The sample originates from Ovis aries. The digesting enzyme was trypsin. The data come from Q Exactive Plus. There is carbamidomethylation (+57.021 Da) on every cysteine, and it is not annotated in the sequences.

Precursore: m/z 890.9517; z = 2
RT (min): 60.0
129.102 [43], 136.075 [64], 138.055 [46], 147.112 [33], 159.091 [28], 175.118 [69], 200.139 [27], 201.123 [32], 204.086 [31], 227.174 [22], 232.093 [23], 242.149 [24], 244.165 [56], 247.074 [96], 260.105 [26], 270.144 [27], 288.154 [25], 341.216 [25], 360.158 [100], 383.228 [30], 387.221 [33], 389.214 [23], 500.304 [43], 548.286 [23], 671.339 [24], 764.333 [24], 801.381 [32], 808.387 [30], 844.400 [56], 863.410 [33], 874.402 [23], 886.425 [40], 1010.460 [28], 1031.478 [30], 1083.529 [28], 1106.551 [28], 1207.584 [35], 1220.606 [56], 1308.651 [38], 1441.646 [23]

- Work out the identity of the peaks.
  - y1+, 147.112
- y2+, 244.165
- y5+, 671.339
- y9+, 1106.551
- y11+, 1308.651
- b2+, 247.074
- b3+, 360.158
- y1-H2O+, 129.102
- y3-H2O+, 389.214
- immonium Y, 136.075

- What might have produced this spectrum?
  MDLLTTVQAHYTYPK (99%)

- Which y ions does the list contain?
  y1, y2, y5, y9 and y11.

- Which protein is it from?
  Stabilizer of axonemal microtubules 1 (JEQ12_009204, A0A836AFM1), residues 303 to 317.